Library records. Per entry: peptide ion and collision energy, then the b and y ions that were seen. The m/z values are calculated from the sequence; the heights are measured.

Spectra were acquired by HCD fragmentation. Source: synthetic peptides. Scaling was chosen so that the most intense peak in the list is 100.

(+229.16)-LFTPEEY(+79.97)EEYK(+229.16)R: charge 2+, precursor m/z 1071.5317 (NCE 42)
175.12	25	y1
343.25	100	b1
490.32	65	b2
532.38	10	y2
591.37	36	b3
695.44	18	y3
776.35	4	y9++
817.47	6	b5
824.48	11	y4
946.51	5	b6

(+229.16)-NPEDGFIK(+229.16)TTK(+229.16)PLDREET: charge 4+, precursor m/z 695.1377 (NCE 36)
120.07	8	y1
344.21	83	b1
441.27	2	b2
534.25	40	y4
570.31	11	b3
592.68	5	y11+++
608.84	4	y8++
630.38	7	y12+++
640.38	46	b11+++
649.28	3	y5
659.36	12	y9++
679.40	11	y13+++
680.39	24	b8++
685.34	83	b4
698.41	100	y14+++
709.89	11	y10++
730.91	5	b9++
736.75	8	y15+++
742.36	12	b5
748.77	34	b14+++
762.36	2	y6
779.76	2	y16+++
781.43	5	b10++
812.11	45	y17+++
859.42	25	y7
888.52	4	y11++
889.43	11	b6
945.06	3	y12++
960.06	2	b11++
1002.51	3	b7
1047.10	5	y14++
1104.62	2	y15++
1169.14	3	y16++
1216.67	2	y8
1217.67	5	y17++

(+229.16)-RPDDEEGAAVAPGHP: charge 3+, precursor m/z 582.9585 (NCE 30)
116.07	15	y1
253.13	8	y2
299.68	13	b3++
310.15	8	y3
357.19	17	b4++
386.27	1	b1
407.20	19	y4
421.71	5	b5++
478.24	5	y5
486.24	5	b6++
514.75	4	b7++
550.26	18	b8++
585.78	57	b9++
598.35	3	b3
635.32	65	b10++
648.35	2	y7
670.84	100	b11++
713.38	2	b4
719.38	3	y8
747.87	51	b13++
776.40	1	y9
816.40	4	b14++
1034.49	1	y11
1099.52	1	b8
1170.56	5	b9
1269.63	3	b10
1340.66	3	b11

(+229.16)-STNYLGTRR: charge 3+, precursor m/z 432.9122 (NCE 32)
166.11	1	y2++
175.12	33	y1
245.15	5	y4++
301.69	5	y5++
317.20	5	b1
331.22	1	y2
383.22	3	y6++
418.25	29	b2
432.27	5	y3
440.24	3	y7++
489.29	29	y4
490.77	8	y8++
532.29	100	b3
561.81	15	b8++
602.37	9	y5
695.36	55	b4
765.44	2	y6
808.44	4	b5
865.46	2	b6
966.51	3	b7

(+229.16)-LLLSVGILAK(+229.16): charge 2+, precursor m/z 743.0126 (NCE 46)
343.25	100	b1
376.28	32	y1
447.31	27	y2
456.34	70	b2
560.40	20	y3
569.42	34	b3
656.45	32	b4
673.48	5	y4
730.50	15	y5
755.52	8	b5
812.54	27	b6
829.57	4	y6
916.60	6	y7
925.63	5	b7
1029.69	3	y8
1038.71	1	b8
1142.77	2	y9

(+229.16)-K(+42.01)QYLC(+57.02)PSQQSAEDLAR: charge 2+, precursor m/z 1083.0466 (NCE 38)
175.12	58	y1
246.16	9	y2
359.24	95	y3
400.28	100	b1
474.27	27	y4
528.33	92	b2
603.31	5	y5
674.35	11	y6
691.40	72	b3
761.38	11	y7
804.48	55	b4
889.44	7	y8
964.51	55	b5
1017.50	4	y9
1104.53	6	y10
1148.60	5	b7
1201.58	52	y11
1276.66	6	b8
1361.61	27	y12
1404.71	5	b9
1474.70	16	y13
1637.76	10	y14
1765.82	4	y15

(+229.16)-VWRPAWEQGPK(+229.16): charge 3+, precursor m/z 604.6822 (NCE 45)
237.17	18	y2++
329.24	100	b1
336.21	8	b3++
376.28	62	y1
384.74	4	b4++
420.26	6	b5++
473.33	62	y2
513.30	12	b6++
515.32	39	b2
530.35	74	y3
577.82	13	b7++
641.85	11	b8++
658.41	19	y4
670.36	6	b9++
671.42	9	b3
718.89	2	b10++
742.40	5	y10++
768.47	2	b4
787.45	15	y5
839.51	7	b5
973.53	11	y6
1025.59	5	b6
1044.57	5	y7
1141.62	15	y8
1154.63	18	b7
1282.69	8	b8
1339.71	4	b9
1483.80	9	y10

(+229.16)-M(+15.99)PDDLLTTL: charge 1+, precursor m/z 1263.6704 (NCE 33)
233.15	4	y2
377.21	100	b1
474.26	3	b2
589.29	27	b3
704.31	70	b4
817.40	44	b5
887.47	21	y8
930.48	36	b6
1031.53	14	b7
1132.58	7	b8

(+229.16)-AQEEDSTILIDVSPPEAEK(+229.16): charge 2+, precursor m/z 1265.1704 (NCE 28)
301.21	5	b1
376.28	18	y1
429.27	4	b2
505.32	8	y2
558.31	7	b3
576.36	14	y3
687.35	7	b4
802.38	32	b5
889.41	6	b6
899.50	100	y6
986.54	46	y7
990.46	11	b7
1085.60	34	y8
1103.54	29	b8
1200.63	37	y9
1216.63	27	b9
1313.71	17	y10
1329.71	35	b10
1426.80	21	y11
1444.74	30	b11
1539.88	4	y12
1543.81	20	b12
1630.84	25	b13
1727.96	9	y14

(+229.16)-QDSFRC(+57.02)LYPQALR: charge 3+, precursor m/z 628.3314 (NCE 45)
120.08	47	imm F
175.12	100	y1
288.20	8	y2
292.68	4	y5++
358.23	19	b1
359.24	11	y3
432.23	17	b5++
473.26	52	b2
487.30	16	y4
512.25	20	b6++
560.29	31	b3
568.79	20	b7++
584.35	51	y5
650.32	19	b8++
698.85	6	b9++
705.87	10	y11++
707.36	21	b4
747.41	22	y6
762.88	7	b10++
763.38	5	y12++
860.50	15	y7
863.46	5	b5
1020.53	17	y8
1136.57	3	b7
1299.64	2	b8
1525.76	2	y12

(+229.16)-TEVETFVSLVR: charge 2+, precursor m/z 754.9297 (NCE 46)
175.12	100	y1
274.19	8	y2
287.19	8	y5++
331.22	21	b1
387.27	7	y3
460.26	52	b2
474.30	6	y4
559.33	29	b3
573.37	5	y5
688.37	50	b4
720.44	7	y6
789.42	45	b5
821.49	11	y7
936.49	22	b6
950.53	4	y8
1035.56	5	b7
1049.60	7	y9
1122.59	4	b8
1178.64	3	y10

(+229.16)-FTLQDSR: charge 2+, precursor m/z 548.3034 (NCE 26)
175.12	3	y1
262.15	100	y2
377.24	3	b1
478.29	2	b2
591.37	3	b3
719.43	2	b4
834.46	72	b5
921.49	2	b6